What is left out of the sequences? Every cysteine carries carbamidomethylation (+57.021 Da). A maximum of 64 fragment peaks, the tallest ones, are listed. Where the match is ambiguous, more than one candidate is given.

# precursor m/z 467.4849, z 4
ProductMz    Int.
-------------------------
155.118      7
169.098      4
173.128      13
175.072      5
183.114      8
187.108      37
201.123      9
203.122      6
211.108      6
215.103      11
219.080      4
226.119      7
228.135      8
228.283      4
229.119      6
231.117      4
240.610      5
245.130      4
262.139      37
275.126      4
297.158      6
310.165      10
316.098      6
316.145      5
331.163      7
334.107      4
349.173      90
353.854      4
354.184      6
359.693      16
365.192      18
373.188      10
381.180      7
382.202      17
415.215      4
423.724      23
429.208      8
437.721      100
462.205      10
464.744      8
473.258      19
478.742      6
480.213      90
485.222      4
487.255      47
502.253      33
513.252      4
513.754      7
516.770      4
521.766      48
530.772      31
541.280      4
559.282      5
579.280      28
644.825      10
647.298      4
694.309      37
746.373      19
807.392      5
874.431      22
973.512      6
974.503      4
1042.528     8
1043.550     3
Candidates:
1. LNHHPFQVSIDVMSDK, very high, 99%
PTMs: none
Molecular formula: C82H127N23O25S
Error: +0.6 ppm
Explained intensity: 82%
Backbone bonds with an ion: 12 of 15
Residues the ladder does not order: L1-N2, P5-F6, D15-K16
Peak identities:
y2	262.139
y3	349.173
y4	480.213
y4 2+	240.610
y5	579.280
y6	694.309
y7	807.392
b2	228.135
b3	365.192
b4	502.253
b6	746.373
b7	874.431
b7 2+	437.721
b8	973.512
b8 2+	487.255
b9 2+	530.772
b9 3+	354.184
b11 2+	644.825
y3-H2O	331.163
y4-H2O	462.205
b2-NH3	211.108
b4-NH3	485.222
b7-NH3 2+	429.208
b8-NH3 2+	478.742
b9-H2O	1042.528
b9-H2O 2+	521.766
internal-VS-H2O	169.098
internal-SI-CO	173.128
internal-SI-H2O	183.114
internal-VS	187.108
internal-SI	201.123
internal-VM-CO	203.122
internal-DV	215.103
internal-MS	219.080
internal-ID	229.119
internal-VM	231.117
internal-PF	245.130
internal-HH	275.126
internal-MSD-H2O	316.098
internal-MSD	334.107
internal-PFQ	373.188

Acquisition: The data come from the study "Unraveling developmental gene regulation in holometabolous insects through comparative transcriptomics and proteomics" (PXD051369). Sample organism: Bombyx mori. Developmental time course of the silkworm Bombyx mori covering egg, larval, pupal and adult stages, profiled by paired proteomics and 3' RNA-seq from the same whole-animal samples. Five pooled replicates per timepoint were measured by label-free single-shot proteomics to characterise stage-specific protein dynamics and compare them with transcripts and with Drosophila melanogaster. Experimental condition: material: whole animal; time: pupa, day 3 post-pupation; stage: pupa. Digested with trypsin. Measured on Orbitrap Exploris 480 (HCD).